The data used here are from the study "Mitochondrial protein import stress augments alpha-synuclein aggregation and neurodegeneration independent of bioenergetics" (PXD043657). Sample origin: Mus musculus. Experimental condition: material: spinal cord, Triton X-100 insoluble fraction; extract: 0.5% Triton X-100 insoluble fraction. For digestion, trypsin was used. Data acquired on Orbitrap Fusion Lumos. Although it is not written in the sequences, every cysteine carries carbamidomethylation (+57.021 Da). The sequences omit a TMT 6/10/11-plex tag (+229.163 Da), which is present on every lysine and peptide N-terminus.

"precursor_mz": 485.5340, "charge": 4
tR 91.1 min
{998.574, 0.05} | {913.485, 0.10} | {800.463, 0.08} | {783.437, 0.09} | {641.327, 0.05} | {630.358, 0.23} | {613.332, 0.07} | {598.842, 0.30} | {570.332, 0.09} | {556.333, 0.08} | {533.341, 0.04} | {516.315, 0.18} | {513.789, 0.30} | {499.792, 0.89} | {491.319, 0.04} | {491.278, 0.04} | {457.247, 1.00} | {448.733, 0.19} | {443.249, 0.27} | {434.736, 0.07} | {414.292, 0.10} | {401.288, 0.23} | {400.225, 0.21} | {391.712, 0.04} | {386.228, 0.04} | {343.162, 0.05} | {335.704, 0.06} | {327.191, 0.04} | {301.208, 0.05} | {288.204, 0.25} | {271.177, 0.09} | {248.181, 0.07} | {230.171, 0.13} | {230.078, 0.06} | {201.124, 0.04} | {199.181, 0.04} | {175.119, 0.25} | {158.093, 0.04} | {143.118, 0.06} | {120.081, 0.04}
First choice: FRHENIIGINDIIR
P(correct): 99%
Mass error: +3.4 ppm | Matched intensity: 69% | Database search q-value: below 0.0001 | Order not fixed by the main ion series: F1-R2
Ion assignments: y1+ = 175.119; y2+ = 288.204; y3+ = 401.288; y4+ = 516.315; y5+ = 630.358; y7+ = 800.463; b2+ = 533.341; b3++ = 335.704; b4++ = 400.225; b5+ = 913.485; b5++ = 457.247; b6++ = 513.789; b7++ = 570.332; b8++ = 598.842; y1-NH3+ = 158.093; y2-NH3+ = 271.177; y5-NH3+ = 613.332; y7-NH3+ = 783.437; b3-NH3++ = 327.191; b4-NH3++ = 391.712; b5-NH3++ = 448.733; internal ND = 230.078; internal IND = 343.162; imm(F) = 120.081; whole tag = 230.171